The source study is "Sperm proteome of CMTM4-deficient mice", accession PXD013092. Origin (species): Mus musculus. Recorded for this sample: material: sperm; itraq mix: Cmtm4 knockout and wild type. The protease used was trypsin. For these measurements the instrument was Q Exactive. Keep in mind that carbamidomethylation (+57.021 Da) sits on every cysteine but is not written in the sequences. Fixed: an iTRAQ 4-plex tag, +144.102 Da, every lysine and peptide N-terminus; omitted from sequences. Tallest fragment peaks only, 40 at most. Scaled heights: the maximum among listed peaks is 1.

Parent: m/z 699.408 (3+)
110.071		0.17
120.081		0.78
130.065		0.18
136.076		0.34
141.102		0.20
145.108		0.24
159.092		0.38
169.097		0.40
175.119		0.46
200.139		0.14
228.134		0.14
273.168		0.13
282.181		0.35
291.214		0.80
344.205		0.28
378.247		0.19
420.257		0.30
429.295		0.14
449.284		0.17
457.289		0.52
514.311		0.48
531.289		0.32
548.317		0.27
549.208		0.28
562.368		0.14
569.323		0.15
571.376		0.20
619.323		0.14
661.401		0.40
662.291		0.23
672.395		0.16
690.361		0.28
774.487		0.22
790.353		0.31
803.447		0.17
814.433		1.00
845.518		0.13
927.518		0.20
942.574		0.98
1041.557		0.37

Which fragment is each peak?
141.102 = internal-PA-28, 145.108 = whole tag, 159.092 = imm. W, 169.097 = internal-PA, 200.139 = internal-NI-28, 228.134 = internal-NI, 273.168 = b1, 282.181 = internal-IPA, 291.214 = y1, 344.205 = b2, 420.257 = y2, 429.295 = a3, 457.289 = b3, 514.311 = b4, 531.289 = y3-17, 548.317 = y3, 661.401 = y4, 774.487 = y5, 814.433 = b6, 845.518 = y6, 927.518 = b7, 942.574 = y7, 1041.557 = b8

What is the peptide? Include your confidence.
QAIGWNINIPALLQEK
Probability correct: 0.99
Competing matches: none close

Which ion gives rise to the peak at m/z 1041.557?
Assignment for m/z 1041.557: b8, i.e. the first 8 residues (QAIGWNIN), charge 1+.

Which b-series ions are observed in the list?
b1, b2, b3, b4, b6, b7 and b8.